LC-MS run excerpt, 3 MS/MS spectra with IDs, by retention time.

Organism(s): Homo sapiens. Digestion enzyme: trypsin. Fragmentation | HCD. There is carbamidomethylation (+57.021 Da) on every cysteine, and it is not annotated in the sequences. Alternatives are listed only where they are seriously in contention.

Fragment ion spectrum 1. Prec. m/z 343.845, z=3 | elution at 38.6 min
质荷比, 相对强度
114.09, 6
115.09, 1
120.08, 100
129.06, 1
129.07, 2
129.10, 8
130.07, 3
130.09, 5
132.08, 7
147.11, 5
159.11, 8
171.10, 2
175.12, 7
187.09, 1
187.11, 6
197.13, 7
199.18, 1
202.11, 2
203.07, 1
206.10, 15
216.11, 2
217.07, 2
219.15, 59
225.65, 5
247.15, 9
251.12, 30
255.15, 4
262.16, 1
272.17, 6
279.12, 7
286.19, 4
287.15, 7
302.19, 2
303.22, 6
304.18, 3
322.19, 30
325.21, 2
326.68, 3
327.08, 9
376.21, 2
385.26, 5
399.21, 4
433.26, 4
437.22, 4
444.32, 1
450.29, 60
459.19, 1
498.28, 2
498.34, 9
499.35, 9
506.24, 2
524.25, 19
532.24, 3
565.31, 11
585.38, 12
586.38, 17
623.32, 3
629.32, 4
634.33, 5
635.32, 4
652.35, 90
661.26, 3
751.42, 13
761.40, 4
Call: MFVSDFRK, very high, 99%
Calculated monoisotopic mass: 1028.5113 Da
Share of listed intensity explained: 67%
Bond coverage: 6 of 7
Protein: Cell division control protein 45 homolog (CDC45, O75419)
Location: 1-8
Marked peaks: 147.11 y1; 303.22 y2; 450.29 y3; 225.65 y3²⁺; 565.31 y4; 652.35 y5; 326.68 y5²⁺; 751.42 y6; 376.21 y6²⁺; 279.12 b2; 129.10 y1-H2O; 130.09 y1-NH3; 286.19 y2-NH3; 433.26 y3-NH3; 634.33 y5-H2O; 635.32 y5-NH3; 251.12 a2; 159.11 int(VS-CO); 187.11 int(VS); 203.07 int(SD); 219.15 int(FV-CO); 247.15 int(FV); 304.18 int(FR); 506.24 int(SDFR); 120.08 immonium F

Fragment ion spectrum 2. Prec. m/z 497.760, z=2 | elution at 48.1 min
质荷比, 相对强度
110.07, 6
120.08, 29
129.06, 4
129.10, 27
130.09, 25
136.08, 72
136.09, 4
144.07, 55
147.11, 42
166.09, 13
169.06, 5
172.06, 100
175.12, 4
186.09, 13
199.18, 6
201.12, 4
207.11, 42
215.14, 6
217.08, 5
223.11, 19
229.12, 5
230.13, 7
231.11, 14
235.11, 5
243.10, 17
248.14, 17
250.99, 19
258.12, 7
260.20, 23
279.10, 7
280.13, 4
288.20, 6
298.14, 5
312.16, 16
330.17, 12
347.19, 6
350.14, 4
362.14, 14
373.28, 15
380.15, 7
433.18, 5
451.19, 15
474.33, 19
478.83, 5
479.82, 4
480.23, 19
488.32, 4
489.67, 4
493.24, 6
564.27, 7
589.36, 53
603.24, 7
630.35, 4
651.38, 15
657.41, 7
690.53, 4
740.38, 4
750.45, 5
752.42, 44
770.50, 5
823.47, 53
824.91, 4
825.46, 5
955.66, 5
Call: [+42.0106]-EAYDTLIK, very high, 99%
Calculated monoisotopic mass: 993.5019 Da
Share of listed intensity explained: 69%
Bond coverage: 7 of 7
Protein: Tumor necrosis factor receptor superfamily member 6 (FAS, P25445)
Location: 289-296
Marked peaks: 147.11 y1; 260.20 y2; 373.28 y3; 474.33 y4; 589.36 y5; 752.42 y6; 823.47 y7; 172.06 b1; 243.10 b2; 129.10 y1-H2O; 130.09 y1-NH3; 144.07 a1; 207.11 int(AY-CO); 215.14 int(TL); 217.08 int(DT); 235.11 int(AY); 279.10 int(YD); 312.16 int(DTL-H2O); 330.17 int(DTL); 350.14 int(AYD); 362.14 int(YDT-H2O); 380.15 int(YDT); 451.19 int(AYDT); 493.24 int(YDTL); 136.08 immonium Y

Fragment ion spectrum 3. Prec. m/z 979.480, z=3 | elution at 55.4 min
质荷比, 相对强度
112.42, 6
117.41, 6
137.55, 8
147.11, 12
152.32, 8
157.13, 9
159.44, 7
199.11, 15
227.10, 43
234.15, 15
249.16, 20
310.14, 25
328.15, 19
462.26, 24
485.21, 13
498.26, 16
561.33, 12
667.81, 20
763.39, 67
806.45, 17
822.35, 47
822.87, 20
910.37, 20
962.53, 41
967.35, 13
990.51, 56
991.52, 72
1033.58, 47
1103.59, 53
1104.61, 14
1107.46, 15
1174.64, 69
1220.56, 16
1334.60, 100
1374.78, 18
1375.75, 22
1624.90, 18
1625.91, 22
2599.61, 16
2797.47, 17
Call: [+42.0106]-ENQGSHESPTLNPETVAINLSDVDLSK, high, 90%
Calculated monoisotopic mass: 2935.4047 Da
Share of listed intensity explained: 33%
Bond coverage: 8 of 26
Protein: Tumor necrosis factor receptor superfamily member 6 (FAS, P25445)
Location: 205-231
Marked peaks: 147.11 y1; 234.15 y2; 462.26 y4; 561.33 y5; 763.39 y7; 990.51 y9; 1103.59 y10; 1174.64 y11; 310.14 int(PET-H2O); 328.15 int(PET)